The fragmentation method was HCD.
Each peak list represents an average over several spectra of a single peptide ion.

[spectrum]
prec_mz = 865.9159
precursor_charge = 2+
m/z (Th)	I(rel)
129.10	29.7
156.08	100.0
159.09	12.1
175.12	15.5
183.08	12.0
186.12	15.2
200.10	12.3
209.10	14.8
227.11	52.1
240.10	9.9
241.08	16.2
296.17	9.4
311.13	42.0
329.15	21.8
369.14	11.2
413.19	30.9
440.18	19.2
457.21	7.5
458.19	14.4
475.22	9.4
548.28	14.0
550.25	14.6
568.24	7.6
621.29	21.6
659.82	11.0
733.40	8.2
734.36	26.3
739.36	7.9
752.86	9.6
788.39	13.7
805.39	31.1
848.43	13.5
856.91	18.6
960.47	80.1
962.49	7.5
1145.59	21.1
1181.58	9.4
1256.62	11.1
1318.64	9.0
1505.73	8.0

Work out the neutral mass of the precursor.
1729.817 Da, the result of (m/z minus 1.00728) times 2.

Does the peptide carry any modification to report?
No modifications to list.

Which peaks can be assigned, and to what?
156.08 y(1), 159.09 imm W, 183.08 b(2)-H2O, 186.12 internal GK, 200.10 internal AQ, 209.10 y(2)-H2O, 227.11 y(2), 311.13 b(3)-H2O, 329.15 b(3), 413.19 y(3), 440.18 b(4)-H2O, 457.21 internal AQEQ, 458.19 b(4), 548.28 internal PLEAH, 550.25 y(4), 568.24 b(5)-H2O, 621.29 y(5), 659.82 b(12)²⁺, 734.36 internal PLEAHW, 752.86 b(13)²⁺, 788.39 b(14)²⁺, 856.91 precursor-H2O²⁺, 960.47 y(8), 1145.59 y(10), 1181.58 b(11), 1256.62 y(11)-NH3, 1318.64 b(12)

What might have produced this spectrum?
1) EAQEQGKPLEAHWAH (prob. 99%)

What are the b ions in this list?
b3, b4, b11, b12, b13 and b14.

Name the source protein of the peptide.
Endoribonuclease YbeY (ybeY, P0A898), residues 96 to 110.